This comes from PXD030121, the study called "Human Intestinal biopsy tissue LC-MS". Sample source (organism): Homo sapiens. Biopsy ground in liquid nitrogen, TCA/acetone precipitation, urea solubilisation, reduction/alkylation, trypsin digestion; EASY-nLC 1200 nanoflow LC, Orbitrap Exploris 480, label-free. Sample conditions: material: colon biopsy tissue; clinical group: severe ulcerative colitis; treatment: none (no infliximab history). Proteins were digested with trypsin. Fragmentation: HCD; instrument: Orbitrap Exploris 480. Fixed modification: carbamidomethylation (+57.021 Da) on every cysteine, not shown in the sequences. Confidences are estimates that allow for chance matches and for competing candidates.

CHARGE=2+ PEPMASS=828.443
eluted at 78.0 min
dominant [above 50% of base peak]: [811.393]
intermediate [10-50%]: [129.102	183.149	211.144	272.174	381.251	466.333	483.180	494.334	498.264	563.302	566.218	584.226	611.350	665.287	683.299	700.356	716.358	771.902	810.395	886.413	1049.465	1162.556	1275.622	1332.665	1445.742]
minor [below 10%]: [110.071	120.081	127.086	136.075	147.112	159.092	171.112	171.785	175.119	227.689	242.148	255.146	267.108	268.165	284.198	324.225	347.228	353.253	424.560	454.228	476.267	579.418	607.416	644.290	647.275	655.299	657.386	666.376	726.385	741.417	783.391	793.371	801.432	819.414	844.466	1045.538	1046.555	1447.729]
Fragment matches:
m/z 175.119: y1 +R
m/z 272.174: y2 +P
m/z 498.264: y4 +PE
m/z 611.350: y5 +L
m/z 726.385: y6 +D
m/z 886.413: y7 +C
m/z 1049.465: y8 +Y
m/z 1162.556: y9 +L
m/z 1275.622: y10 +L
m/z 1332.665: y11 +G
m/z 1445.742: y12 +I
m/z 771.902: y13++ +P
m/z 211.144: b2 +IP
m/z 324.225: b3 +I
m/z 381.251: b4 +G
m/z 494.334: b5 +L
m/z 607.416: b6 +L
m/z 1045.538: b9 +YCD
m/z 255.146: y2-NH3
m/z 183.149: a2
m/z 353.253: a4
m/z 171.112: int(IG)
m/z 268.165: int(PIG)
m/z 284.198: int(IGL)
m/z 136.075: imm. Y
Best candidate: IPIGLLYCDLPEPR (confident)
PTMs: only the fixed ones; Chemical formula: C76H122N18O21S; Backbone bonds with an ion: 12 of 13; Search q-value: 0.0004; From protein: Serotransferrin (TF, P02787); Position in protein: 149-162; Measured neutral mass: 1654.871 Da; Cleavage: one end was not made by the enzyme